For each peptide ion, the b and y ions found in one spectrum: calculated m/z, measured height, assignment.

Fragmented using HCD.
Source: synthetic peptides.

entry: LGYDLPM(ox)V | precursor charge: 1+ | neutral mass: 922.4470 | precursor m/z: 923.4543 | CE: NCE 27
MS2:
171.113 ; intensité 0.01 b2,
265.122 ; intensité 0.03 y2,
334.176 ; intensité 0.01 b3,
362.174 ; intensité 1.00 y3,
449.203 ; intensité 0.07 b4,
475.258 ; intensité 0.05 y4,
562.287 ; intensité 0.04 b5,
590.285 ; intensité 0.01 y5,
659.340 ; intensité 0.01 b6,
753.349 ; intensité 0.01 y6,
806.375 ; intensité 0.01 b7

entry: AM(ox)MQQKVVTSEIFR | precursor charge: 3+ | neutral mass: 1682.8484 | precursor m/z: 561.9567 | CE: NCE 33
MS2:
175.119 ; intensité 0.16 y1,
219.080 ; intensité 0.22 b2,
322.187 ; intensité 0.09 y2,
326.177 ; intensité 0.02 y5^2,
350.120 ; intensité 0.07 b3,
367.670 ; intensité 0.08 b6^2,
376.701 ; intensité 0.04 y6^2,
417.204 ; intensité 0.06 b7^2,
435.271 ; intensité 0.19 y3,
478.179 ; intensité 0.05 b4,
517.262 ; intensité 0.02 b9^2,
539.816 ; intensité 0.04 y9^2,
564.314 ; intensité 0.17 y4,
603.846 ; intensité 0.02 y10^2,
606.237 ; intensité 0.12 b5,
651.346 ; intensité 0.47 y5,
667.875 ; intensité 0.02 y11^2,
733.395 ; intensité 0.24 y12^2,
752.394 ; intensité 1.00 y6,
806.913 ; intensité 0.04 y13^2,
833.401 ; intensité 0.18 b7,
851.462 ; intensité 0.51 y7,
932.469 ; intensité 0.05 b8,
950.531 ; intensité 0.19 y8,
1078.625 ; intensité 0.05 y9,
1206.684 ; intensité 0.03 y10

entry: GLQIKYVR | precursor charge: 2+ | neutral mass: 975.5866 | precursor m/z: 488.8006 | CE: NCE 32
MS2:
171.113 ; intensité 0.40 b2,
175.119 ; intensité 0.25 y1,
274.187 ; intensité 0.12 y2,
283.176 ; intensité 0.03 y4^2,
299.171 ; intensité 0.65 b3,
339.719 ; intensité 0.03 y5^2,
403.748 ; intensité 0.22 y6^2,
412.255 ; intensité 0.05 b4,
437.251 ; intensité 0.54 y3,
460.290 ; intensité 0.15 y7^2,
540.350 ; intensité 0.01 b5,
565.346 ; intensité 1.00 y4,
678.430 ; intensité 0.90 y5,
703.414 ; intensité 0.03 b6,
802.482 ; intensité 0.02 b7,
806.488 ; intensité 0.51 y6

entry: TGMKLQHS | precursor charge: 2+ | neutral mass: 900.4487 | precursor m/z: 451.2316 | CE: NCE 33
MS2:
159.076 ; intensité 0.41 b2,
243.109 ; intensité 1.00 y2,
290.117 ; intensité 0.07 b3,
306.677 ; intensité 0.13 y5^2,
371.167 ; intensité 0.16 y3,
372.197 ; intensité 0.07 y6^2,
398.710 ; intensité 0.05 b7^2,
400.708 ; intensité 0.16 y7^2,
418.212 ; intensité 0.08 b4,
484.251 ; intensité 0.34 y4,
531.296 ; intensité 0.21 b5,
612.346 ; intensité 0.42 y5,
659.354 ; intensité 0.16 b6,
743.387 ; intensité 0.11 y6,
800.408 ; intensité 0.08 y7

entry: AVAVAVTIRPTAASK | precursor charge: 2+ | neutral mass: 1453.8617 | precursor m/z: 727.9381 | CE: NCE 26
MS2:
147.113 ; intensité 0.22 y1,
171.113 ; intensité 0.34 b2,
234.145 ; intensité 0.36 y2,
242.150 ; intensité 1.00 b3,
305.182 ; intensité 0.08 y3,
341.218 ; intensité 0.51 b4,
376.219 ; intensité 0.04 y4,
412.255 ; intensité 0.62 b5,
511.324 ; intensité 0.20 b6,
522.314 ; intensité 0.10 y10^2,
557.833 ; intensité 0.35 y11^2,
574.320 ; intensité 0.33 y6,
607.367 ; intensité 0.44 y12^2,
612.372 ; intensité 0.08 b7,
642.885 ; intensité 1.00 y13^2,
692.420 ; intensité 0.12 y14^2,
730.421 ; intensité 0.25 y7,
843.505 ; intensité 0.24 y8,
881.557 ; intensité 0.26 b9,
944.552 ; intensité 0.82 y9,
1043.621 ; intensité 0.61 y10,
1114.658 ; intensité 0.96 y11,
1150.694 ; intensité 0.09 b12,
1213.726 ; intensité 0.14 y12,
1221.731 ; intensité 0.18 b13,
1284.763 ; intensité 0.20 y13,
1308.763 ; intensité 0.11 b14

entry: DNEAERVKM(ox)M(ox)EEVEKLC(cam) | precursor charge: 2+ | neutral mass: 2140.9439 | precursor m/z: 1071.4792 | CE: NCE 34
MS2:
179.048 ; intensité 0.52 y1,
230.077 ; intensité 0.41 b2,
292.133 ; intensité 0.42 y2,
359.120 ; intensité 0.39 b3,
420.228 ; intensité 1.00 y3,
430.157 ; intensité 0.13 b4,
549.270 ; intensité 0.35 y4,
648.339 ; intensité 0.11 y5,
715.301 ; intensité 0.53 b6,
747.814 ; intensité 0.19 b12^2,
797.348 ; intensité 0.20 b13^2,
814.369 ; intensité 0.49 b7,
925.917 ; intensité 0.43 b15^2,
942.464 ; intensité 0.88 b8,
982.459 ; intensité 0.35 b16^2,
1053.459 ; intensité 0.14 y8,
1089.499 ; intensité 0.15 b9,
1494.620 ; intensité 0.12 b12,
1593.688 ; intensité 0.15 b13,
1722.731 ; intensité 0.12 b14

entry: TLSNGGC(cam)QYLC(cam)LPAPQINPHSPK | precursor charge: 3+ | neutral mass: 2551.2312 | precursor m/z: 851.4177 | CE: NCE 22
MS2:
147.113 ; intensité 0.02 y1,
215.139 ; intensité 0.57 b2,
244.166 ; intensité 0.10 y2,
302.171 ; intensité 0.14 b3,
331.198 ; intensité 0.09 y3,
396.722 ; intensité 0.02 y7^2,
416.214 ; intensité 0.06 b4,
473.235 ; intensité 0.05 b5,
509.277 ; intensité 0.84 y9^2,
544.796 ; intensité 0.06 y10^2,
565.309 ; intensité 0.14 y5,
593.322 ; intensité 1.00 y11^2,
649.864 ; intensité 0.18 y12^2,
679.352 ; intensité 0.12 y6,
729.880 ; intensité 0.14 y13^2,
786.422 ; intensité 0.12 y14^2,
792.436 ; intensité 0.06 y7,
867.953 ; intensité 0.12 y15^2,
931.983 ; intensité 0.10 y16^2,
981.409 ; intensité 0.10 b9,
1011.998 ; intensité 0.09 y17^2,
1017.548 ; intensité 0.44 y9,
1040.509 ; intensité 0.09 y18^2,
1069.020 ; intensité 0.23 y19^2,
1088.585 ; intensité 0.07 y10,
1094.494 ; intensité 0.09 b10,
1126.041 ; intensité 0.21 y20^2,
1169.557 ; intensité 0.76 y21^2,
1185.637 ; intensité 0.71 y11,
1254.524 ; intensité 0.12 b11,
1298.722 ; intensité 0.05 y12,
1367.608 ; intensité 0.12 b12,
1458.752 ; intensité 0.05 y13,
1535.698 ; intensité 0.07 b14

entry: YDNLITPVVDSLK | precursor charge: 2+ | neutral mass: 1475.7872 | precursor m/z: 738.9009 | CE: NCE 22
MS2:
147.113 ; intensité 0.01 y1,
279.098 ; intensité 0.05 b2,
347.229 ; intensité 0.01 y3,
393.140 ; intensité 0.22 b3,
462.256 ; intensité 0.04 y4,
506.225 ; intensité 0.40 b4,
561.324 ; intensité 0.02 y5,
599.856 ; intensité 0.04 y11^2,
619.309 ; intensité 0.31 b5,
660.393 ; intensité 0.01 y6,
720.356 ; intensité 0.10 b6,
757.445 ; intensité 0.43 y7,
858.493 ; intensité 1.00 y8,
916.477 ; intensité 0.01 b8,
971.577 ; intensité 0.63 y9,
1015.546 ; intensité 0.02 b9,
1084.661 ; intensité 0.07 y10,
1130.573 ; intensité 0.01 b10,
1198.704 ; intensité 0.04 y11,
1313.731 ; intensité 0.01 y12

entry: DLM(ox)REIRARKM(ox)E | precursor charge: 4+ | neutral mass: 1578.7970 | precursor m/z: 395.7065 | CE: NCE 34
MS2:
148.060 ; intensité 0.54 y1,
229.118 ; intensité 0.19 b2,
295.096 ; intensité 0.06 y2,
307.176 ; intensité 0.84 y7^3,
325.668 ; intensité 0.03 y5^2,
402.224 ; intensité 0.22 y9^3,
429.243 ; intensité 0.27 b10^3,
451.236 ; intensité 1.00 y10^3,
460.261 ; intensité 0.45 y7^2,
478.255 ; intensité 0.19 b11^3,
488.931 ; intensité 0.28 y11^3,
524.782 ; intensité 0.06 y8^2,
579.292 ; intensité 0.04 y4,
661.297 ; intensité 0.20 b5

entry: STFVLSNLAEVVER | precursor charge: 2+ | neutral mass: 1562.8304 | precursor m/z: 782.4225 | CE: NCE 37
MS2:
175.119 ; intensité 0.41 y1,
189.087 ; intensité 0.14 b2,
304.162 ; intensité 0.12 y2,
336.155 ; intensité 0.52 b3,
403.230 ; intensité 0.18 y3,
408.235 ; intensité 0.02 y7^2,
435.224 ; intensité 0.19 b4,
502.298 ; intensité 0.32 y4,
548.308 ; intensité 0.02 b5,
631.341 ; intensité 0.19 y5,
635.340 ; intensité 0.01 b6,
702.378 ; intensité 0.50 y6,
749.383 ; intensité 0.01 b7,
815.462 ; intensité 0.24 y7,
862.467 ; intensité 0.01 b8,
929.505 ; intensité 0.29 y8,
1016.537 ; intensité 1.00 y9,
1129.621 ; intensité 0.80 y10,
1228.690 ; intensité 0.21 y11,
1375.758 ; intensité 0.05 y12

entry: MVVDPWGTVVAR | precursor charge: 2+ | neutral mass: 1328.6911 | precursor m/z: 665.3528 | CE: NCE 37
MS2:
175.119 ; intensité 0.07 y1,
231.116 ; intensité 0.30 b2,
246.156 ; intensité 0.01 y2,
330.185 ; intensité 0.02 b3,
345.224 ; intensité 0.02 y3,
443.251 ; intensité 0.08 y8^2,
444.293 ; intensité 0.02 y4,
445.212 ; intensité 0.02 b4,
545.341 ; intensité 0.03 y5,
602.362 ; intensité 0.26 y6,
788.441 ; intensité 0.17 y7,
885.494 ; intensité 1.00 y8,
1000.521 ; intensité 0.13 y9,
1099.589 ; intensité 0.12 y10,
1198.658 ; intensité 0.01 y11